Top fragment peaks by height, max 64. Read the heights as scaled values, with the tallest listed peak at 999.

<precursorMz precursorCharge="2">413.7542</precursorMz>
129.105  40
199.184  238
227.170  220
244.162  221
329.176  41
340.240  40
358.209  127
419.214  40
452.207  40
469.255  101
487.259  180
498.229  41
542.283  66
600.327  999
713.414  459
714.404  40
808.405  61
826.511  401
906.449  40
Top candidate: ILIENPK (secure)
Modifications: none | Explained intensity: 72% | Precursor neutral mass: 825.494 Da | Residues whose order the peaks leave open: P6-K7
Assigned peaks: 244.162 (y2), 358.209 (y3), 487.259 (y4), 600.327 (y5), 713.414 (y6), 227.170 (b2), 199.184 (a2)

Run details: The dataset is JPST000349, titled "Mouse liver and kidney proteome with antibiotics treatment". The sample was prepared from Mus musculus. The study asks how dysbiosis (altered gut flora, for example after antibiotic treatment) changes protein levels in mouse liver and kidney, focusing on drug-metabolizing enzymes and transporters relevant to pharmacokinetics. Recorded for this sample: material: kidney. The protease used was trypsin. MS instrument: TripleTOF 5600.